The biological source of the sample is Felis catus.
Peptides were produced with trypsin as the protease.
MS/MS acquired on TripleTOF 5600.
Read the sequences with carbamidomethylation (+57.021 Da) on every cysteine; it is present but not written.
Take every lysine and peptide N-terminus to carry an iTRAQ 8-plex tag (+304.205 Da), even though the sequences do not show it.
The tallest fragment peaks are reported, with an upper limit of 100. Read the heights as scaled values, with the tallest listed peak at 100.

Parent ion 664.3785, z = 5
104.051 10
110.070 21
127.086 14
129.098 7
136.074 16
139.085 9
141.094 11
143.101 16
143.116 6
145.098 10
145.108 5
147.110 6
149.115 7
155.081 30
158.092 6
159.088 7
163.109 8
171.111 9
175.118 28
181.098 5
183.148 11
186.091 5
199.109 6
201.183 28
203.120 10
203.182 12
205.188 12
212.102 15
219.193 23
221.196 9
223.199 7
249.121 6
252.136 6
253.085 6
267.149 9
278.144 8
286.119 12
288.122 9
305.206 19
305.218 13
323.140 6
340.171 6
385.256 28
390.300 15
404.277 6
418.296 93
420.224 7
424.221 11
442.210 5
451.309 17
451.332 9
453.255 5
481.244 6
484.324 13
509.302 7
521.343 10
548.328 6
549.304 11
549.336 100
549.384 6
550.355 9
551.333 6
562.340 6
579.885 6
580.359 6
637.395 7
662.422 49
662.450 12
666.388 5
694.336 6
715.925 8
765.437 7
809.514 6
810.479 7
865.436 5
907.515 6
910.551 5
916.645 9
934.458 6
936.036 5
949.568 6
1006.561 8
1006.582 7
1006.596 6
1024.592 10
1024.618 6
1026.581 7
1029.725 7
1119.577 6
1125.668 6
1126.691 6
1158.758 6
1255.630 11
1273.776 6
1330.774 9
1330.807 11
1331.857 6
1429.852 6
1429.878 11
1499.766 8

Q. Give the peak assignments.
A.
| m/z | ion |
|---|---|
| 175.118 | y1 |
| 385.256 | y3 |
| 484.324 | y4 |
| 1029.725 | y6 |
| 1158.758 | y7 |
| 579.885 | y7++ |
| 1273.776 | y8 |
| 637.395 | y8++ |
| 1330.807 | y9 |
| 1429.878 | y10 |
| 907.515 | y14++ |
| 936.036 | y15++ |
| 765.437 | y19+++ |
| 418.296 | b1 |
| 549.336 | b2 |
| 662.422 | b3 |
| 910.551 | b5 |
| 1024.592 | b7 |
| 158.092 | y1-NH3 |
| 1006.561 | b7-H2O |
| 390.300 | a1 |
| 521.343 | a2 |
| 212.102 | int. GGP |
| 252.136 | int. GPP |
| 424.221 | int. PPTQ |
| 481.244 | int. PPTQG |
| 104.051 | M immonium |

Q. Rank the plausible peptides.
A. IMLFTGGPPTQGPGMVVGDELKVPIR [99%]

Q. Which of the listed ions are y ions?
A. y1, y3, y4, y6, y7, y8, y9, y10, y14, y15 and y19.

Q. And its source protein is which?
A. Protein transport protein SEC23 (SEC23B, A0ABI7VWI9), residues 288 to 313.

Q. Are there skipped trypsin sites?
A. After K22; 1 in total.

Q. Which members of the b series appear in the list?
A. b1, b2, b3, b5 and b7.